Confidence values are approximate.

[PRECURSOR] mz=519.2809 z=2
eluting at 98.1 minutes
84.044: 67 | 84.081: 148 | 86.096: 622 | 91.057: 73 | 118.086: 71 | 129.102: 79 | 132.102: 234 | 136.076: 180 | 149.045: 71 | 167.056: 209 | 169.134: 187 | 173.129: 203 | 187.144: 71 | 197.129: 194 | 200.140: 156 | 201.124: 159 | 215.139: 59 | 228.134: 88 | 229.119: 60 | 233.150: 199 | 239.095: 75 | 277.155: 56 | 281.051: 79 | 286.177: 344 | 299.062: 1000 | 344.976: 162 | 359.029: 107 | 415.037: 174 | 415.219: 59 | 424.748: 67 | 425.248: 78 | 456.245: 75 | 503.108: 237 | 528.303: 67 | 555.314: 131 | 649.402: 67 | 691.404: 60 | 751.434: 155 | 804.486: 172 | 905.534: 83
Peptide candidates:
  VDISLYNTL (confidence 70%)
  SLVDIYSQL (confidence 15%)
  LSVDLYSGAL (confidence 5%)
The fragments do not clearly separate these candidates.
Measured neutral mass: 1036.547 Da
What each peak is (first sequence): 86.10: imm(L/I), 132.10: y1, 233.15: y2, 136.08: imm(Y), 528.30: b5, 215.14: y2-H2O, 415.22: b4
Likely interfering peptide: NLLDVPVPVA/2 at m/z 518.81, with 228.13: b2, 286.18: y3, 456.25: b4, 555.31: b5, 751.43: b7

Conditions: In terms of species, the sample is from Homo sapiens. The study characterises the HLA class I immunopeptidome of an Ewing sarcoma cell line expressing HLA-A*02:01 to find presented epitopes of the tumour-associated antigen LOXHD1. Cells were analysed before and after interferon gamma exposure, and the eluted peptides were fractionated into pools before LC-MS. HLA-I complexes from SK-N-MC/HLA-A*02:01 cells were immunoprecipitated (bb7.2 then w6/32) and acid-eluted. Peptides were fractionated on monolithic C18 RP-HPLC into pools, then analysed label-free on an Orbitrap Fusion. Conditions of this sample: run type: fraction series; strain: SK-N-MC expressing HLA-A*02:01; material: cells; health: Ewing sarcoma; treatment: interferon gamma; dose: 100 IU/mL; time: 24 h; extract: HLA class I peptides (bb7.2 immunoprecipitation); fraction: 8. Take into account that no protease digestion was applied to these peptides. Precursors were fragmented using HCD; instrument: Orbitrap Fusion.